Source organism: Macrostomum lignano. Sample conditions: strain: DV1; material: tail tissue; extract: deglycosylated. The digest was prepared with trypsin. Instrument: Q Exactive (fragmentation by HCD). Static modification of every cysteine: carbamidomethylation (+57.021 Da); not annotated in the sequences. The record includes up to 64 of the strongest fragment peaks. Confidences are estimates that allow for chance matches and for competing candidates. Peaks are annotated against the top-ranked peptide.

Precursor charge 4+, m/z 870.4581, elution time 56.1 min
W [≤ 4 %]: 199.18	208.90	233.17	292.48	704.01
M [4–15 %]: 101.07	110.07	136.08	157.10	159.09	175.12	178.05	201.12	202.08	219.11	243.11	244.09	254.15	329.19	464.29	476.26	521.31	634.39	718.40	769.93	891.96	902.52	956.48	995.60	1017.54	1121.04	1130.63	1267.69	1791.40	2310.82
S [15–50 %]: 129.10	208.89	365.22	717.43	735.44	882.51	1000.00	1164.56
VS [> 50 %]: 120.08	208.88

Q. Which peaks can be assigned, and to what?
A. 175.12 y(1)+ +R; 329.19 y(3)+ +PG; 476.26 y(4)+ +F; 718.40 y(6)+ +NK; 902.52 y(8)+ +AI; 1017.54 y(9)+ +D; 1130.63 y(10)+ +L; 1267.69 y(11)+ +H; 769.93 y(14)++ +ATV; 891.96 y(16)++ +ED; 956.48 y(17)++ +E; 1000.00 y(18)++ +S; 1121.04 y(21)++ +GGQ; 1164.56 y(22)++ +S; 157.10 b(2)+ +GV; 254.15 b(3)+ +P; 521.31 b(6)+ +PAV; 129.10 a(2)+; 201.12 int. LS; 202.08 int. SGG; 243.11 int. GGQ; 365.22 int. VPPA; 464.29 int. PPAVV; 101.07 imm Q; 110.07 imm H; 120.08 imm F

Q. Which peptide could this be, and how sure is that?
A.
  GVPPAVVGITFLSGGQSEEDATVHLDAINKFPGR (confidence 99%)

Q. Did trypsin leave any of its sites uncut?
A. Yes: after K30 (1 in all).

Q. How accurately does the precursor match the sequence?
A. +4.0 ppm, based on a calculated m/z of 870.4546.